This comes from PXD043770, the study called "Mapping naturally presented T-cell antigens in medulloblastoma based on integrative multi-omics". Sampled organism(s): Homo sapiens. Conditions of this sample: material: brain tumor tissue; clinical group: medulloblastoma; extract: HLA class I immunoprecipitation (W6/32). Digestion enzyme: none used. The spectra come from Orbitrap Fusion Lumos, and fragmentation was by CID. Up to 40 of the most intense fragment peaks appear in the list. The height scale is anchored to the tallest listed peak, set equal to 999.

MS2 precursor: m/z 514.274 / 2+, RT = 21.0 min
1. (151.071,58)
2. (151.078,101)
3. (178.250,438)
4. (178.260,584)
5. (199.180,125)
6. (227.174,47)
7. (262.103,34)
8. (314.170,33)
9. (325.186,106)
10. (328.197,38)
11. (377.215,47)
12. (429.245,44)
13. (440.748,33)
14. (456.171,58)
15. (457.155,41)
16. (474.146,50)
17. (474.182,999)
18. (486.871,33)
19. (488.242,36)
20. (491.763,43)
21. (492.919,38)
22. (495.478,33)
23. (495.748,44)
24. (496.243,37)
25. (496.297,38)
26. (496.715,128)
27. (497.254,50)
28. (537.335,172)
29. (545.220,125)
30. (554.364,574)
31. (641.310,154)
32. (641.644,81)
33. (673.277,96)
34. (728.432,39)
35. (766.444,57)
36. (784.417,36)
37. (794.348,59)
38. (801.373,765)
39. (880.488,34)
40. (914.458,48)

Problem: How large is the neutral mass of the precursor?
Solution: 1026.533 Da, obtained as 2 × (m/z − 1.00728).

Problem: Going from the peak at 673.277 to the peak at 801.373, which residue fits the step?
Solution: The match is lysine (K): gap 128.096, residue mass 128.095.

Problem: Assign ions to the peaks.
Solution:
- a2, 199.180
- b2, 227.174
- y2, 262.103
- int. KQA, 328.197
- b8^2+, 440.748
- y4-H2O, 456.171
- y4-NH3, 457.155
- y4, 474.182
- b5-NH3, 537.335
- y5, 545.220
- b5, 554.364
- y6, 673.277
- b7, 766.444
- y7, 801.373
- b8, 880.488
- y8, 914.458

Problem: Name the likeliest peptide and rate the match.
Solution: {"ILKQAPDNE": 0.99}